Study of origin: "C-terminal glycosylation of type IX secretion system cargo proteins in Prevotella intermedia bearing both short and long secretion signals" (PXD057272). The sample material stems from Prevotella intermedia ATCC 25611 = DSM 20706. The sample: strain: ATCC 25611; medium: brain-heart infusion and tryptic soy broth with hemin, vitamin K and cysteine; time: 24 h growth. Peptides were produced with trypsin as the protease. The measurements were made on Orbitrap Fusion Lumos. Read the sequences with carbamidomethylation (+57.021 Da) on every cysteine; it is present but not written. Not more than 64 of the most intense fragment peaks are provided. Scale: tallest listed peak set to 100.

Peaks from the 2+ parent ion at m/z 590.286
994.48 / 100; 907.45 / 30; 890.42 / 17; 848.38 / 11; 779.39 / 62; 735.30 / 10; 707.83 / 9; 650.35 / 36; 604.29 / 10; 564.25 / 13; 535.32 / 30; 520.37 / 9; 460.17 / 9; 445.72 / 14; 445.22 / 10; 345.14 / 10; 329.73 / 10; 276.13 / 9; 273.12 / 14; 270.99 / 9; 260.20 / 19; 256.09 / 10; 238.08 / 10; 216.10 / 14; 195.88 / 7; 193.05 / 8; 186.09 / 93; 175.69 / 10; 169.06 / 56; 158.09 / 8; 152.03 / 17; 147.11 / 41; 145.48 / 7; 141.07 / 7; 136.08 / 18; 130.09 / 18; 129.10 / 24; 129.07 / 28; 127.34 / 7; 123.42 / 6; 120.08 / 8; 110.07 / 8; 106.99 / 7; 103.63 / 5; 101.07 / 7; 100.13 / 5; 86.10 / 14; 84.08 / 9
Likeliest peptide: GQSQEDFQLK
Chance of being right: 0.99
Mods: none | Elemental formula: C50H78N14O19 | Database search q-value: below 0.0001 | Observed mass: 1178.557 Da
Peak annotations: 994.48 y8+, 186.09 b2+, 779.39 y6+, 169.06 b2-NH3+, 147.11 y1+, 650.35 y5+, 907.45 y7+, 535.32 y4+, 129.10 y1-H2O+, 260.20 y2+, 130.09 y1-NH3+, 890.42 y7-NH3+, 216.10 internal-QS, 86.10 L/I immonium, 273.12 b3+, 445.22 y7-H2O++, 345.14 internal-SQE, 256.09 b3-NH3+, 276.13 internal-FQ, 460.17 internal-SQED, 84.08 K-NH3 immonium, 120.08 F immonium, 158.09 a2+, 101.07 Q immonium